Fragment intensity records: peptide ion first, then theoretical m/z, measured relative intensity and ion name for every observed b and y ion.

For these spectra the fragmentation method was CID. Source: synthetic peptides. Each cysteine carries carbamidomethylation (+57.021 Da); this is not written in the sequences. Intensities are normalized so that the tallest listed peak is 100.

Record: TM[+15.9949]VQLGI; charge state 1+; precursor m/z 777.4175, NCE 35
249.090		5 [b2]
302.207		2 [y3]
348.159		6 [b3]
430.266		7 [y4]
476.217		28 [b4]
529.334		13 [y5]
589.301		100 [b5]
646.323		28 [b6]

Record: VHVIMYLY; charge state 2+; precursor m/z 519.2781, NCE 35
182.081		40 [y1]
295.165		14 [y2]
336.203		1 [b3]
372.199		2 [b6++]
428.741		32 [b7++]
449.287		6 [b4]
458.229		8 [y3]
580.328		10 [b5]
589.269		4 [y4]
743.391		26 [b6]
856.475		100 [b7]

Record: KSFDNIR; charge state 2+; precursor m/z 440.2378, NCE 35
175.119		5 [y1]
216.134		3 [b2]
288.203		2 [y2]
332.674		2 [y5++]
402.246		31 [y3]
478.230		16 [b4]
517.273		8 [y4]
664.341		32 [y5]
705.357		3 [b6]
751.373		100 [y6]

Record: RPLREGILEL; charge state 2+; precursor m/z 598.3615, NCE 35
254.161		14 [b2]
261.145		2 [y2]
326.698		9 [b5++]
355.209		5 [b6++]
367.245		2 [b3]
411.751		7 [b7++]
415.243		2 [y7++]
468.293		27 [b8++]
520.311		7 [y9++]
523.346		20 [b4]
532.814		100 [b9++]
829.478		5 [y7]
935.578		2 [b8]
942.562		20 [y8]
1039.615		41 [y9]

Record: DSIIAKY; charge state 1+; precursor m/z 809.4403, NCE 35
310.176		38 [y2]
316.150		47 [b3]
381.213		47 [y3]
429.234		68 [b4]
494.297		28 [y4]
500.271		100 [b5]
607.381		9 [y5]
628.366		36 [b6]
694.413		54 [y6]

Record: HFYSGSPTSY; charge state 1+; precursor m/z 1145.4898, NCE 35
448.198		13 [b3]
467.214		43 [y4]
535.230		11 [b4]
554.246		5 [y5]
592.251		13 [b5]
611.267		3 [y6]
679.283		100 [b6]
698.299		15 [y7]
776.336		5 [b7]
861.362		72 [y8]
877.384		23 [b8]
964.416		50 [b9]
1008.431		21 [y9]

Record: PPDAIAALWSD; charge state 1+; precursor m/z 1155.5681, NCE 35
381.177		12 [b4]
407.156		1 [y3]
494.261		31 [b5]
520.240		1 [y4]
565.298		29 [b6]
591.277		1 [y5]
636.335		52 [b7]
662.314		3 [y6]
749.419		100 [b8]
775.398		3 [y7]
846.436		5 [y8]
935.499		78 [b9]
1022.531		31 [b10]
1058.515		4 [y10]

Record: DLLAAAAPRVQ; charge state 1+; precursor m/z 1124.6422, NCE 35
499.299		5 [y4]
555.314		3 [b6]
570.336		2 [y5]
626.351		3 [b7]
641.373		2 [y6]
712.410		3 [y7]
783.447		2 [y8]
879.505		20 [b9]
896.531		3 [y9]
978.573		16 [b10]
1009.615		100 [y10]